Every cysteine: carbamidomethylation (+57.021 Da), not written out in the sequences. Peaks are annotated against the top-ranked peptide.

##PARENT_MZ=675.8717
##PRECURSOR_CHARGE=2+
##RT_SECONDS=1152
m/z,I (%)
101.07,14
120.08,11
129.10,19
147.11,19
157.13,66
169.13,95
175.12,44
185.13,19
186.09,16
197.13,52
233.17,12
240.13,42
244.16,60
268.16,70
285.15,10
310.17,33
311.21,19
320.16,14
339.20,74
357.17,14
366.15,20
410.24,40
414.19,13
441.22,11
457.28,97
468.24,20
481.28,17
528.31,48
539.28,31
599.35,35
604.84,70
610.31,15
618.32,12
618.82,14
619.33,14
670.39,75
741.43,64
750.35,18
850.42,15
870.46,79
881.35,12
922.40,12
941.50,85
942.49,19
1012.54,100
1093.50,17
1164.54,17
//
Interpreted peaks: 1012.54: y12; 457.28: y5; 169.13: internal-PV-CO; 941.50: y11; 870.46: y10; 670.39: y8; 339.20: b4; 268.16: internal-APV; 604.84: y14++; 741.43: y9; 197.13: internal-PV; 528.31: y6; 240.13: b3; 410.24: b5; 599.35: y7; 539.28: internal-PVAAEA; 468.24: internal-PVAAE; 129.10: y1-H2O; 147.11: y1; 311.21: a4; 481.28: b6; 610.31: b7; 285.15: internal-AAAA
Call: AAPVAAEAAAAPAAAK (0.99)
Modifications: none
Chemical formula: C59H99N17O19
Precursor error: -1.1 ppm
Matched intensity: 70%
Backbone bonds with an ion: 11 of 15
Protein's organism: Nezara viridula
Order taken from the database: P12-A15

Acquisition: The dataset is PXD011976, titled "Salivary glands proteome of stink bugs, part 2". The sample under study is from Nezara viridula. Recorded for this sample: material: salivary glands; sex and stage: mature female; extract: soluble protein extract, trypsin digest. Enzyme used for proteolysis: trypsin. Measurements were performed with Q Exactive Plus as the instrument.